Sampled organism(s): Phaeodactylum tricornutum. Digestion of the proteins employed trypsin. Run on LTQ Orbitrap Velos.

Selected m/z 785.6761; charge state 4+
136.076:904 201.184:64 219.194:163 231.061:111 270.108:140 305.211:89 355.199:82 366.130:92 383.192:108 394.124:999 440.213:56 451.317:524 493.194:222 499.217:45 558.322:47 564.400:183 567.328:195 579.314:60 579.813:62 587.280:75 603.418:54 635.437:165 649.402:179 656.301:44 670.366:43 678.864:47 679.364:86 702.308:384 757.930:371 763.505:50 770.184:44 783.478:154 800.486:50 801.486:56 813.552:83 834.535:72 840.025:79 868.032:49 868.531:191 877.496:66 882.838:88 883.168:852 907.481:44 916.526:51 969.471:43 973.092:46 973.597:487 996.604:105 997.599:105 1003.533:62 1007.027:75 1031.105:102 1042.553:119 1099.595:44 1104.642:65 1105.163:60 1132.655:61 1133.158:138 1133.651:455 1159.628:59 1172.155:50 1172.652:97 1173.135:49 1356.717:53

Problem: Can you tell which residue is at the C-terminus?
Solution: That is lysine (K).

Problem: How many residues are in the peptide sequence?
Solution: Residue count: 24.

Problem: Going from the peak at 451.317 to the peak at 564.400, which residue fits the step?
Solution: The gap is 113.083, which matches leucine or isoleucine (L/I), residue mass 113.084.

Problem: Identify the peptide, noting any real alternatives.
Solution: DDYVPGDIGFDPLGLK(+304.21)PSDAQALK(+304.21), probability 0.99

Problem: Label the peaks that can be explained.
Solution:
Y immonium: 136.076
b2: 231.061
int(PGD): 270.108
cleaved tag: 305.211
a3: 366.130
int(PGDI): 383.192
b3: 394.124
int(PGDIG): 440.213
y1: 451.317
b4: 493.194
int(PSDAQ): 499.217
y8-18(2+): 558.322
y2: 564.400
y8(2+): 567.328
int(PGDIGF): 587.280
y3: 635.437
y13(3+): 649.402
y4: 763.505
y9(2+): 783.478
int(PLGLK(+304.21)): 813.552
y5: 834.535
y10(2+): 840.025
y11(2+): 868.531
y20(3+): 883.168
y13(2+): 973.597
y14(2+): 1031.105
y15(2+): 1104.642
y16(2+): 1133.158
y8: 1133.651

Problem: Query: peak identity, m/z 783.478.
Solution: The signal at m/z 783.478 corresponds to y9(2+), namely the last 9 residues (KPSDAQALK), charge 2+.

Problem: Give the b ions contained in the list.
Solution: b2, b3 and b4.

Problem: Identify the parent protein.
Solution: Uncharacterized protein (PTTT1_LOCUS5821, A0A8J9X3A5), residues 16 to 39.